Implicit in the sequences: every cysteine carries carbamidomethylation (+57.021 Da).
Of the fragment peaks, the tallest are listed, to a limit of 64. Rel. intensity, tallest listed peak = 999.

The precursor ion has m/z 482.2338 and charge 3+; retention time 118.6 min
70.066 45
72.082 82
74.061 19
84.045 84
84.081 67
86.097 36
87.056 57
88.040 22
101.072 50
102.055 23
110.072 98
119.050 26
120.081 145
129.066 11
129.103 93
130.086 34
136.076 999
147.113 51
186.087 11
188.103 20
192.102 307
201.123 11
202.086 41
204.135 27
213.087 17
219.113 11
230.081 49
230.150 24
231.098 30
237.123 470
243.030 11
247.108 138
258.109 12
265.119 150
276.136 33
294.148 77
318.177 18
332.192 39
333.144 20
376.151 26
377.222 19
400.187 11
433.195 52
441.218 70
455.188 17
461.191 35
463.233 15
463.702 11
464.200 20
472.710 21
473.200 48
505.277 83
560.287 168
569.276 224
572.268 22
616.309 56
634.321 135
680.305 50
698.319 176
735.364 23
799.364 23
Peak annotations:
y1 147.113
y1++ 74.061
y3 332.192
y4 463.233
y5 560.287
b4 473.200
b5 572.268
y1-H2O 129.103
y1-NH3 130.086
b4-H2O 455.188
a1 87.056
a2 188.103
imm P 70.066
imm V 72.082
imm E-H2O 84.045
imm K-NH3 84.081
imm Q 101.072
imm E 102.055
Possible peptides:
  NTQEVQANPMANK | fairly confident, 90%
PTMs: none
Chemical formula: C58H97N19O22S
Calculated monoisotopic mass: 1443.6776 Da
Error: +1.3 ppm
Bond coverage: 6 of 12
Protein's organism: Helicobacter pylori
Stretches of unproven order: N1-E4, Q6-N8, A11-N12
Looks chimeric with: YTEGAFM(ox)K, charge 2, m/z 481.72; its peaks: b2 265.119, y2 294.148, y3 441.218, y5 569.276, y6 698.319, y7 799.364

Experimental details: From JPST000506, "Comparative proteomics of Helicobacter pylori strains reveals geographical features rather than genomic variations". Recorded for this sample: organism: Helicobacter pylori. Digestion: trypsin.